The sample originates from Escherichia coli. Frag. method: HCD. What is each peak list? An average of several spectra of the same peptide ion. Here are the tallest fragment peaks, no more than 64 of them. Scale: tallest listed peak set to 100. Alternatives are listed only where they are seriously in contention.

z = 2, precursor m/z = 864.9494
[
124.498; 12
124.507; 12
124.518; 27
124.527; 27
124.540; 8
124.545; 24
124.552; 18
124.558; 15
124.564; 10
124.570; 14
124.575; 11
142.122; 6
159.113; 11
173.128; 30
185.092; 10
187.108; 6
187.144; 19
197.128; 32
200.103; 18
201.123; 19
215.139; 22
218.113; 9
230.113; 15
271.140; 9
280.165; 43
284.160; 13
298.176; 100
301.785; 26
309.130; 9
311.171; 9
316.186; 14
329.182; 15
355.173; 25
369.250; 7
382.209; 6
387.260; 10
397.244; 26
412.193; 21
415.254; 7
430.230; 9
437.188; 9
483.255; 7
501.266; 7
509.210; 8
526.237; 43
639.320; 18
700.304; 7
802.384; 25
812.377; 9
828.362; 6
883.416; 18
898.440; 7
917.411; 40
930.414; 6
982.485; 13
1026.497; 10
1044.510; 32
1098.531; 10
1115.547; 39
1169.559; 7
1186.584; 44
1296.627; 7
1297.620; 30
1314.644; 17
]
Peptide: ITTVQAAI(me)DYINGHQA - 0.99
Mods: methylation on I8 | Organism: Escherichia coli
Peak identities: internal TV-CO (173.128), a2 (187.144), b2-H2O (197.128), y2-H2O (200.103), internal TV (201.123), b2 (215.139), y2 (218.113), internal QAA (271.140), b3-H2O (298.176), internal NGH (309.130), internal TVQ-H2O (311.171), b3 (316.186), internal TVQ (329.182), y3 (355.173), a4 (387.260), b4-H2O (397.244), y4 (412.193), b4 (415.254), internal TTVQ (430.230), internal NGHQ (437.188), y5-NH3 (509.210), y5 (526.237), y6 (639.320), y7 (802.384), y8 (917.411), y9-H2O (1026.497), y9 (1044.510), y10 (1115.547), y11-NH3 (1169.559), y11 (1186.584), y12-H2O (1296.627), y12-NH3 (1297.620), y12 (1314.644)